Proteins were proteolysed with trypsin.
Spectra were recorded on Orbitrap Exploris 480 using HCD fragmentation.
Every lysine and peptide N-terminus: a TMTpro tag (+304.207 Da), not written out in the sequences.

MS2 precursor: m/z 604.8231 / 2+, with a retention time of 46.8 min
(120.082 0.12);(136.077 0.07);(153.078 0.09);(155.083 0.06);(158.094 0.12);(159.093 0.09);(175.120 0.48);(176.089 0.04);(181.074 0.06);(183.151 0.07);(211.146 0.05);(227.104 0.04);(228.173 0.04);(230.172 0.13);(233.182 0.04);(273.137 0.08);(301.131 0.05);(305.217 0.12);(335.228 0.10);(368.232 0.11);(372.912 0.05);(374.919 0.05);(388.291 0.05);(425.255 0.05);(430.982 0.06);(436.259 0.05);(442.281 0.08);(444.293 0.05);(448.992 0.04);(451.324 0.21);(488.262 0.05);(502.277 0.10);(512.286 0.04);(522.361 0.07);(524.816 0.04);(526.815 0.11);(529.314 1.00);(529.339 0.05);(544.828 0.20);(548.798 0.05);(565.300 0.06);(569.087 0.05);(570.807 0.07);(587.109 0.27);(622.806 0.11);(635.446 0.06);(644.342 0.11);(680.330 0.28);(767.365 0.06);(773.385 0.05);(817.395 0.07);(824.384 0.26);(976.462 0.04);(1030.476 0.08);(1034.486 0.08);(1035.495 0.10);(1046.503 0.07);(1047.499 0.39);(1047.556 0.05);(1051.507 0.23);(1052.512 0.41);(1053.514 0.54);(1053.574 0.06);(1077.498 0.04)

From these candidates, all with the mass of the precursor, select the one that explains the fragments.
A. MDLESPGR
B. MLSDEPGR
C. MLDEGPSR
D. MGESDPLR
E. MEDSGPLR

Option E.

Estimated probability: 99%
Marked peaks: 158.09 = y1-NH3 | 175.12 = y1 | 305.22 = tag ion | 368.23 = y3-NH3 | 425.26 = y4-NH3 | 436.26 = b1 | 442.28 = y4 | 512.29 = y5-NH3 | 529.31 = y5 | 565.30 = b2 | 644.34 = y6 | 680.33 = b3 | 767.37 = b4 | 773.39 = y7 | 824.38 = b5